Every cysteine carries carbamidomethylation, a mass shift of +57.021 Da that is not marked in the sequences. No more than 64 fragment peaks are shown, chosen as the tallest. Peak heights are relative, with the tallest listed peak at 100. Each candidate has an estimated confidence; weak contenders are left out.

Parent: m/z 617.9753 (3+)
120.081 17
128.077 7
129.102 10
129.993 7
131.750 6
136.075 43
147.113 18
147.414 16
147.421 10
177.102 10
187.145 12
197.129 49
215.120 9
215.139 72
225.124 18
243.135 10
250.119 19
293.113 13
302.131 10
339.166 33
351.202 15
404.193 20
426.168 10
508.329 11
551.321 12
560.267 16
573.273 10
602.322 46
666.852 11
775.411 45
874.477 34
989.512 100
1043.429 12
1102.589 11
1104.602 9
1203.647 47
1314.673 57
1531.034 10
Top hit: ELNYETLDVSHSLGFK (confidence 0.99)
Formula: C83H126N20O28 | Precursor error: -0.5 ppm | Share of listed intensity explained: 71% | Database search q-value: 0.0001 | Stretches of unproven order: E1-L2, N3-Y4, S10-H11, S12-L13, G14-F15
Explained peaks: {"imm F": 120.081, "y1-H2O": 129.102, "imm Y": 136.075, "y1": 147.113, "a2": 215.139, "b2-H2O": 225.124, "b2": 243.135, "internal YE": 293.113, "b3-H2O": 339.166, "y3": 351.202, "y5": 551.321, "y11++": 602.322, "y12++": 666.852, "y7": 775.411, "y8": 874.477, "y9": 989.512, "y10": 1102.589, "y11": 1203.647, "y12-H2O": 1314.673}

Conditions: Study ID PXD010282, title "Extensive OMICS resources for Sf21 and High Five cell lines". The study's record names Spodoptera frugiperda and Trichoplusia ni. Enzymatic digestion was performed using trypsin. Where isotope peaks gave a fragment's charge, it was converted to its singly charged m/z.